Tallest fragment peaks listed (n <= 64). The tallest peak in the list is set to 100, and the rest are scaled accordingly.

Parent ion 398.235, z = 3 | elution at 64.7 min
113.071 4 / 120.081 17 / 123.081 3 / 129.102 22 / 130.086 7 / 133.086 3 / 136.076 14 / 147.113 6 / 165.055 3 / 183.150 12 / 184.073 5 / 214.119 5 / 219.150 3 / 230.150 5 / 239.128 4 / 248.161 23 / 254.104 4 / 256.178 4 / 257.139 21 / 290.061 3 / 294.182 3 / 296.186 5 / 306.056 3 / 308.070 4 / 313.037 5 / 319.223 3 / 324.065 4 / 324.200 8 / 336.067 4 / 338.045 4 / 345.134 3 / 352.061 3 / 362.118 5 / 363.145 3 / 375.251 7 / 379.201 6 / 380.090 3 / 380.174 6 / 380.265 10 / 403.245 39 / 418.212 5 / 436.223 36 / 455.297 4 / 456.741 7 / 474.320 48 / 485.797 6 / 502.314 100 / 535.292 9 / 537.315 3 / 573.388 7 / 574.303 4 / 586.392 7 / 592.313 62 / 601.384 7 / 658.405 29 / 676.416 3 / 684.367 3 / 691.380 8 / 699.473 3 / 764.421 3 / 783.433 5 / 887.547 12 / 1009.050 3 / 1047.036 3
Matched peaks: 147.113 -> y1 +K, 248.161 -> y2 +T, 379.201 -> y3 +M, 436.223 -> y4 +G, 535.292 -> y5 +V, 592.313 -> y6 +G, 691.380 -> y7 +V, 256.178 -> b2 +RV, 403.245 -> b3 +F, 502.314 -> b4 +V, 601.384 -> b5 +V, 658.405 -> b6 +G, 129.102 -> y1-H2O, 130.086 -> y1-NH3, 230.150 -> y2-H2O, 418.212 -> y4-H2O, 574.303 -> y6-H2O, 120.081 -> b2-NH3^2+, 375.251 -> a3, 474.320 -> a4, 573.388 -> a5, 214.119 -> internal-GVG
ID: RVFVVGVGMTK
Estimated probability: 0.99
Also possible: none close
Formula: C54H93N15O13S | Monoisotopic mass: 1191.6798 Da | Backbone bonds with an ion: 9 of 10 | Protein's organism: Homo sapiens | Neutral mass: 1191.683 Da

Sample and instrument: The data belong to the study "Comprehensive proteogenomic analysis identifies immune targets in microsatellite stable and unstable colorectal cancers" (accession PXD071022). Sample origin: Homo sapiens. Sample details: material: primary tumor tissue (colon); clinical group: gastrointestinal stromal tumor; extract: HLA class I peptides (W6/32 immunoprecipitation). The peptides under study were measured in the absence of a protease digestion step. Instrument: Orbitrap Ascend.